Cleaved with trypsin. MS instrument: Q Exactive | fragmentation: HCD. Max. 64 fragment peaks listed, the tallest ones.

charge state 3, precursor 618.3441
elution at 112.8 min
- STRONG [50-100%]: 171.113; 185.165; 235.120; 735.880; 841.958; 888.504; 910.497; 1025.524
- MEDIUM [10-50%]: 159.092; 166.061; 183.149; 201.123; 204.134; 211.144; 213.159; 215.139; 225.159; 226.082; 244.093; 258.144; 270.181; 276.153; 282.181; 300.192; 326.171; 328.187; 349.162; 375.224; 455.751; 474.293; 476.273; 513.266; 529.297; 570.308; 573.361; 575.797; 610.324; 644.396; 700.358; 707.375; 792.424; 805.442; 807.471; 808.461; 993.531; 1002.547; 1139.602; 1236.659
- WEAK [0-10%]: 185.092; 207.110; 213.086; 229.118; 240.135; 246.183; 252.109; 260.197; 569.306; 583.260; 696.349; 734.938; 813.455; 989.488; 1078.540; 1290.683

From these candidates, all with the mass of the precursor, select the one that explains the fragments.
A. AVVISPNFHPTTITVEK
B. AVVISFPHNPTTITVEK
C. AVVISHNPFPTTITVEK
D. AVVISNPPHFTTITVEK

B = AVVISFPHNPTTITVEK. Matches among the b and y ions: 9 for A, 13 for B, 9 for C and 8 for D.

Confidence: very high
Identified fragments:
ion	m/z
y2	276.15
y3	375.22
y4	476.27
y8	888.50
y9	1002.55
y10	1139.60
y10++	570.31
y11	1236.66
y13++	735.88
y14++	792.42
y15++	841.96
b2	171.11
b3	270.18
y2-H2O	258.14
y11-NH3++	610.32
int. IS	201.12
int. TI	215.14
int. VE	229.12
int. PH	235.12
int. HN	252.11
int. VIS-H2O	282.18
int. VIS	300.19
int. PHN	349.16
Another precursor seems to contribute: VIDPLGNPLDGK, 2+, precursor 619.34. Ions: y2 204.13, b2 213.16, b3 328.19, y5 529.30, y7 700.36, y9 910.50, y10 1025.52